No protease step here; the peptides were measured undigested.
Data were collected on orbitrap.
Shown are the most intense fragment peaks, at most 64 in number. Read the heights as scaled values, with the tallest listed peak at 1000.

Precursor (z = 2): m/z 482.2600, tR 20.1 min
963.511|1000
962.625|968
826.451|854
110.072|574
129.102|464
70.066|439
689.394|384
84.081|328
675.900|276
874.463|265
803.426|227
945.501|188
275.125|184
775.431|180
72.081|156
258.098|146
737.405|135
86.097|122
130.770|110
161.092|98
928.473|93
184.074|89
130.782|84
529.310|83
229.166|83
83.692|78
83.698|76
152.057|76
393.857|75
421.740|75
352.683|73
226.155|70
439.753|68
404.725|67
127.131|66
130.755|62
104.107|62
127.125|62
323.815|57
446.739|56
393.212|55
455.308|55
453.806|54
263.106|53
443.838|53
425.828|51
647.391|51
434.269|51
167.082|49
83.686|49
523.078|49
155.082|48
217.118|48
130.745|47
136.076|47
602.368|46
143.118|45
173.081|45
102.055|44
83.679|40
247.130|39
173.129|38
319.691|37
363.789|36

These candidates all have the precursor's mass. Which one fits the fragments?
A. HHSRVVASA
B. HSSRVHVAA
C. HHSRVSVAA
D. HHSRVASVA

C - HHSRVSVAA.

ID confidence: 99%
Peak identities: immonium V at 72.081; immonium H at 110.072; y2 at 161.092; a2 at 247.130; b2 at 275.125; b6^2 at 352.683; b7-18^2 at 393.212; y8-18^2 at 404.725; y7 at 689.394; a7 at 775.431; b7 at 803.426; y8 at 826.451; b8 at 874.463; precursor at 963.511